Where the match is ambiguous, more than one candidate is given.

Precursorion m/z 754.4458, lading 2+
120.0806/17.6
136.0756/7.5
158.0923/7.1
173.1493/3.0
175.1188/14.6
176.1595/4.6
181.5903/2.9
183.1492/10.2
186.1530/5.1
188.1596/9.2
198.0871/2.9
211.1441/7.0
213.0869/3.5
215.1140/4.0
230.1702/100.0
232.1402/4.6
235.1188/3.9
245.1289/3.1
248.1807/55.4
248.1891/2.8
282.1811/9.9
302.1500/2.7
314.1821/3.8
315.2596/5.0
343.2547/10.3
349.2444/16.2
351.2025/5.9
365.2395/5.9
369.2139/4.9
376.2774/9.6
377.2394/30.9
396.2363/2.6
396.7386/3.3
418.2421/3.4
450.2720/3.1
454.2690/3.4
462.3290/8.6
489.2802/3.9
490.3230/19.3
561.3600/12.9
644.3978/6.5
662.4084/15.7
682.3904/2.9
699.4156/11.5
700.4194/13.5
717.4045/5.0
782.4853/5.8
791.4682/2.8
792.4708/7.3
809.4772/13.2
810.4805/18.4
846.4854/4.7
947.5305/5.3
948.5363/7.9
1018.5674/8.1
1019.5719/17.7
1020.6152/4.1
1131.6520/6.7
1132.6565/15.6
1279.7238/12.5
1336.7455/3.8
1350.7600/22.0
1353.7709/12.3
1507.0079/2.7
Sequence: (+229.16)-FLATFPLASVGR
Probability: 99%
Runners-up: none close
PTMs: a TMT 6/10/11-plex tag on the N-terminus; Elemental formula: C69[13C]4H115N16[15N]O17; Calculated monoisotopic mass: 1506.8761 Da; Precursor error: +0.6 ppm; Share of listed intensity explained: 51%; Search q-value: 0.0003; Protein: protein-tyrosine-phosphatase (Ptpru, F1MAG7); Location: 245-256; Taxon: Rattus norvegicus; Neutral mass: 1506.877 Da
Explained peaks: {"Imm-F": 120.08, "y1-17": 158.09, "y1": 175.12, "y2-17": 215.11, "tag ion": 230.17, "y2": 232.14, "internal PLA": 282.18, "y3-17": 314.18, "a1": 349.24, "internal PLAS": 369.21, "b1": 377.24, "y4": 418.24, "a2": 462.33, "y5": 489.28, "b2": 490.32, "b3": 561.36, "b4-18": 644.40, "b4": 662.41, "y7-17": 682.39, "y7": 699.42, "b5-18": 791.47, "b5": 809.48, "y8": 846.49, "y9": 947.53, "y10": 1018.57, "y11": 1131.65}

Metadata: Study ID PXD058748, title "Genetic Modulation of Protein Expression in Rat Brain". This sample is of Rattus norvegicus origin. Sample details: material: whole brain. The protease used was trypsin. Peptides were fragmented with HCD and the spectra were recorded on Orbitrap Fusion.